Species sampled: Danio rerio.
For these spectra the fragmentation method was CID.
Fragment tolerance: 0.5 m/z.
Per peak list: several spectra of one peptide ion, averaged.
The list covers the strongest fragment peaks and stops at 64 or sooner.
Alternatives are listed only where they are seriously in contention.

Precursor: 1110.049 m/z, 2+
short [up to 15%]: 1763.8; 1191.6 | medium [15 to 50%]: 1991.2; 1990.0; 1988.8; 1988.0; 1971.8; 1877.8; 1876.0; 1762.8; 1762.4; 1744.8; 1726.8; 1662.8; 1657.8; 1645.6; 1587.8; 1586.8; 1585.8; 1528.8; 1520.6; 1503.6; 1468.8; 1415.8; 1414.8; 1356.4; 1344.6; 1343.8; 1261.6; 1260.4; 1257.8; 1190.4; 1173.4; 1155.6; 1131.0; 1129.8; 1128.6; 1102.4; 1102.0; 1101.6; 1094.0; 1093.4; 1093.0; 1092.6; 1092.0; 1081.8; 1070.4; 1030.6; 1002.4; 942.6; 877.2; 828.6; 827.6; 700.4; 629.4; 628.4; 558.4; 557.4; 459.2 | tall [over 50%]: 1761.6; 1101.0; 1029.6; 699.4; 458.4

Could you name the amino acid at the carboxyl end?
It is arginine (R).

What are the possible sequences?
DTGSTTAGNASQVSDGAAAVLIGR [99%]

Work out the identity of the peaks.
458.4 = y4, 557.4 = y5, 628.4 = y6, 699.4 = y7, 827.6 = y9, 942.6 = y10, 1029.6 = y11, 1128.6 = y12, 1343.8 = y14, 1414.8 = y15, 1528.8 = y16, 1585.8 = y17, 1002.4 = y22^2+, 1190.4 = b13, 1520.6 = b17, 1662.8 = b19, 1761.6 = b20, 1988.0 = b22, 1173.4 = b13-NH3, 1503.6 = b17-NH3, 1645.6 = b19-NH3, 1744.8 = b20-NH3, 1101.0 = precursor-H2O^2+, 700.4 = y7 13C, 828.6 = y9 13C, 1030.6 = y11 13C, 1191.6 = b13 13C, 1415.8 = y15 13C, 1586.8 = y17 13C, 1762.4 = b20 13C, 1988.8 = b22 13C

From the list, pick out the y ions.
y4, y5, y6, y7, y9, y10, y11, y12, y14, y15, y16, y17 and y22.

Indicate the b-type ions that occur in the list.
b13, b17, b19, b20 and b22.

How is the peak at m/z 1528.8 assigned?
Peak m/z 1528.8 -> y16: the last 16 residues (NASQVSDGAAAVLIGR), charge 1+.